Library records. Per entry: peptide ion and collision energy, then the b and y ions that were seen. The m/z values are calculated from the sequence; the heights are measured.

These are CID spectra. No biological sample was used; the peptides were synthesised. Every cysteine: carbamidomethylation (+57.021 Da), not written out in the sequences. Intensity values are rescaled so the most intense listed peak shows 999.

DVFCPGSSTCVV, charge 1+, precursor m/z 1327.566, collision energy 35
377.185 <2> y3
478.233 <4> y4
522.202 <12> b4
565.265 <5> y5
619.254 <4> b5
652.297 <11> y6
676.276 <20> b6
709.319 <9> y7
763.308 <85> b7
806.371 <999> y8
850.340 <83> b8
951.388 <97> b9
966.402 <448> y9
1111.418 <147> b10
1113.470 <205> y10
1210.487 <641> b11
1212.539 <21> y11

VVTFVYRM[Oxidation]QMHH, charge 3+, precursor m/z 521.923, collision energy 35
147.071 <1> y2²⁺
156.077 <6> y1
199.144 <44> b2
293.136 <1> y2
300.192 <10> b3
350.139 <1> y5²⁺
424.176 <3> y3
428.189 <9> y6²⁺
433.250 <3> b7²⁺
447.260 <6> b4
509.721 <42> y7²⁺
546.329 <5> b5
552.235 <2> y4
559.255 <37> y8²⁺
570.797 <3> b9²⁺
632.789 <87> y9²⁺
636.317 <1> b10²⁺
683.313 <999> y10²⁺
699.270 <3> y5
704.847 <10> b11²⁺
709.392 <3> b6
732.847 <36> y11²⁺
855.371 <1> y6
865.493 <1> b7
1012.528 <1> b8

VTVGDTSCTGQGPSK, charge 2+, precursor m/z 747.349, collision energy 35
234.145 <6> y2
331.198 <77> y3
337.677 <8> y7²⁺
357.213 <40> b4
388.219 <386> y4
417.692 <8> y8²⁺
461.208 <17> y9²⁺
472.240 <87> b5
516.278 <47> y5
569.246 <3> y11²⁺
573.288 <317> b6
573.299 <317> y6
597.756 <76> y12²⁺
647.291 <999> y13²⁺
660.320 <68> b7
674.347 <215> y7
697.814 <177> y14²⁺
820.351 <47> b8
834.377 <260> y8
921.398 <444> b9
921.409 <444> y9
978.420 <41> b10
1022.457 <329> y10
1106.478 <163> b11
1137.484 <204> y11
1163.500 <97> b12
1194.505 <418> y12
1260.552 <4> b13
1293.574 <97> y13
1347.584 <30> b14
1394.622 <4> y14

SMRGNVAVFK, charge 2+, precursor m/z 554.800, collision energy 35
219.080 <10> b2
282.181 <1> y5²⁺
294.181 <333> y2
323.160 <4> b6²⁺
339.203 <2> y6²⁺
358.679 <39> b7²⁺
375.181 <30> b3
393.250 <76> y3
408.213 <46> b8²⁺
432.202 <23> b4
445.764 <15> y8²⁺
464.287 <43> y4
481.747 <14> b9²⁺
511.284 <15> y9²⁺
546.245 <241> b5
563.355 <11> y5
645.314 <61> b6
677.398 <6> y6
716.351 <267> b7
734.420 <43> y7
815.419 <999> b8
890.521 <9> y8
962.488 <388> b9

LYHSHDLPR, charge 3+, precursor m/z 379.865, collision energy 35
136.589 <327> y2²⁺
175.119 <39> y1
207.610 <11> b3²⁺
250.645 <145> y4²⁺
251.126 <10> b4²⁺
272.172 <293> y2
277.155 <240> b2
319.174 <3> y5²⁺
319.656 <394> b5²⁺
385.256 <301> y3
414.214 <150> b3
431.220 <52> y7²⁺
433.711 <167> b7²⁺
482.238 <11> b8²⁺
500.283 <326> y4
501.246 <94> b4
512.752 <999> y8²⁺
637.342 <170> y5
638.305 <64> b5
724.374 <140> y6
753.331 <28> b6
861.433 <1> y7
866.416 <3> b7

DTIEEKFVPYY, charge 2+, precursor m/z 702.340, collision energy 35
217.082 <2> b2
330.166 <5> b3
345.145 <35> y2
432.211 <1> b7²⁺
442.197 <673> y3
459.209 <11> b4
473.239 <1> y7²⁺
481.745 <1> b8²⁺
530.271 <40> b9²⁺
537.761 <1> y8²⁺
541.266 <27> y4
588.251 <21> b5
594.303 <27> y9²⁺
611.803 <60> b10²⁺
644.827 <4> y10²⁺
688.334 <9> y5
716.346 <6> b6
816.429 <25> y6
863.415 <29> b7
945.472 <42> y7
962.483 <999> b8
1059.536 <10> b9
1074.514 <40> y8
1187.598 <7> y9
1222.599 <44> b10

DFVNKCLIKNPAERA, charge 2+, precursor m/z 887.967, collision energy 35
246.156 <1> y2
263.103 <21> b2
362.171 <30> b3
375.199 <18> y3
393.217 <8> y7²⁺
439.215 <12> b7²⁺
446.236 <25> y4
476.214 <32> b4
506.301 <10> y9²⁺
543.289 <381> y5
586.316 <84> y10²⁺
604.309 <47> b5
650.364 <101> y11²⁺
657.331 <475> y6
665.353 <16> b11²⁺
707.385 <208> y12²⁺
756.919 <136> y13²⁺
764.340 <146> b6
765.393 <87> b13²⁺
785.426 <501> y7
830.454 <999> y14²⁺
843.443 <350> b14²⁺
877.424 <43> b7
898.510 <258> y8
990.508 <169> b8
1011.595 <274> y9
1118.603 <90> b9
1171.625 <592> y10
1232.646 <100> b10
1299.720 <67> y11
1329.698 <13> b11
1400.735 <22> b12
1413.763 <81> y12
1512.832 <9> y13
1529.778 <40> b13

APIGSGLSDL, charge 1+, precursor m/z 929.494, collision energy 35
282.181 <10> b3
334.161 <22> y3
339.203 <27> b4
426.235 <85> b5
447.245 <29> y4
483.256 <83> b6
504.266 <27> y5
591.298 <68> y6
596.340 <268> b7
648.320 <312> y7
683.372 <178> b8
761.404 <147> y8
798.399 <999> b9
858.457 <168> y9